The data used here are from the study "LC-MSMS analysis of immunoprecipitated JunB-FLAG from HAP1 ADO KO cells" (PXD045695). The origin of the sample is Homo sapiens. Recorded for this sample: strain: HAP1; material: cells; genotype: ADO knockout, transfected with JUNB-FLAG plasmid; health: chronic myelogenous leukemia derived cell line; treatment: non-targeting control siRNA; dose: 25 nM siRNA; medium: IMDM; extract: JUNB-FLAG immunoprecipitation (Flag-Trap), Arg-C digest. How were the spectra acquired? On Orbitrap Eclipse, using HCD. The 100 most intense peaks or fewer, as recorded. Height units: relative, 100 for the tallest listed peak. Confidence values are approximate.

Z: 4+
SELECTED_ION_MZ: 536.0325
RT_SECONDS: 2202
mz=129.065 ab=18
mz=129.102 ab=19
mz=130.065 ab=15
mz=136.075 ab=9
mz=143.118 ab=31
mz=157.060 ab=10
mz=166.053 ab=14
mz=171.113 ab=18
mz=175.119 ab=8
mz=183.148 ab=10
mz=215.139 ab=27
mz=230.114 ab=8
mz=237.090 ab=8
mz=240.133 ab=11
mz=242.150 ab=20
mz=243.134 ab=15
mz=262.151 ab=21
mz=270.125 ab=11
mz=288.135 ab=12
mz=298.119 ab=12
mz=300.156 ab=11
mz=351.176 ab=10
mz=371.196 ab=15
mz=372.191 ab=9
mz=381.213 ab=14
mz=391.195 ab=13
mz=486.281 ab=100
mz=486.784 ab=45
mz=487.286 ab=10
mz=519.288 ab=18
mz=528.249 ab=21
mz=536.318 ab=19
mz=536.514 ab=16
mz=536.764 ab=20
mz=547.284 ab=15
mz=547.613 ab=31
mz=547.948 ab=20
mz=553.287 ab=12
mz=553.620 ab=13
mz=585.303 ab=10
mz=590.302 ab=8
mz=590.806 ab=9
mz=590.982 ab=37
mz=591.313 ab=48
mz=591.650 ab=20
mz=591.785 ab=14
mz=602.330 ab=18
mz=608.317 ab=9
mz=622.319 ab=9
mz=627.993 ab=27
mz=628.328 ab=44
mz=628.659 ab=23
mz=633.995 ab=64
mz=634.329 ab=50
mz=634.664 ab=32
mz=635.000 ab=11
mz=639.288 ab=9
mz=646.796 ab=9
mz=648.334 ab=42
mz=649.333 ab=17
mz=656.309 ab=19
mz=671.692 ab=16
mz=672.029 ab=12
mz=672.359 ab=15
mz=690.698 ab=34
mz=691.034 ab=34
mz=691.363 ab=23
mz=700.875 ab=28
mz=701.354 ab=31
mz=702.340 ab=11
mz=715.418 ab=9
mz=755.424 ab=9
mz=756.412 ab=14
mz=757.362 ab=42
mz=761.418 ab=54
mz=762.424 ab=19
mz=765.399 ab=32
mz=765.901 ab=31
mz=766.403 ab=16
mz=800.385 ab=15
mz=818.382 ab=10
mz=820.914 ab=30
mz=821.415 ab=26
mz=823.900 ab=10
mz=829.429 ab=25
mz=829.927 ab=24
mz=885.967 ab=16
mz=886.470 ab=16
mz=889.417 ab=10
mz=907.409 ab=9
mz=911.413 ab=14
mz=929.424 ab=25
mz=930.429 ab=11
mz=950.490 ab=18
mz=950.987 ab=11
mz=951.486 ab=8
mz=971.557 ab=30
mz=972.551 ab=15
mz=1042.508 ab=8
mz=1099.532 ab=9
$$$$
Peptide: AGIEIQEGKEDPLLEKESR
Confidence: 0.99
PTMs: none
Monoisotopic mass: 2140.1012 Da
Error: -0.1 ppm
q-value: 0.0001
Organism: Homo sapiens
Order not shown by the fragments: G8-K9, E10-D11, P12-L13
Labelled peaks:
| m/z | ion |
|---|---|
| 175.12 | y1+ |
| 262.15 | y2+ |
| 391.20 | y3+ |
| 519.29 | y4+ |
| 648.33 | y5+ |
| 761.42 | y6+ |
| 381.21 | y6++ |
| 971.56 | y8+ |
| 486.28 | y8++ |
| 608.32 | y10++ |
| 700.88 | y12++ |
| 765.40 | y13++ |
| 829.43 | y14++ |
| 553.29 | y14+++ |
| 885.97 | y15++ |
| 590.98 | y15+++ |
| 950.49 | y16++ |
| 634.00 | y16+++ |
| 671.69 | y17+++ |
| 690.70 | y18+++ |
| 129.07 | b2+ |
| 242.15 | b3+ |
| 371.20 | b4+ |
| 820.91 | y14-NH3++ |
| 143.12 | internal GI-CO |
| 171.11 | internal GI |
| 215.14 | internal IE-CO |
| 243.13 | internal IE |
| 300.16 | internal GIE |
| 486.78 | y8++ 13C |
| 487.29 | y8++ 13C2 |
| 553.62 | y14+++ 13C |
| 591.31 | y15+++ 13C |
| 591.65 | y15+++ 13C2 |
| 634.33 | y16+++ 13C |
| 634.66 | y16+++ 13C2 |
| 635.00 | y16+++ 13C3 |
| 649.33 | y5+ 13C |
| 672.03 | y17+++ 13C |
| 672.36 | y17+++ 13C2 |
| 691.03 | y18+++ 13C |
| 691.36 | y18+++ 13C2 |
| 762.42 | y6+ 13C |
| 765.90 | y13++ 13C |
| 766.40 | y13++ 13C2 |
| 821.42 | y14-NH3++ 13C |
| 829.93 | y14++ 13C |
| 886.47 | y15++ 13C |
| 950.99 | y16++ 13C |
| 951.49 | y16++ 13C2 |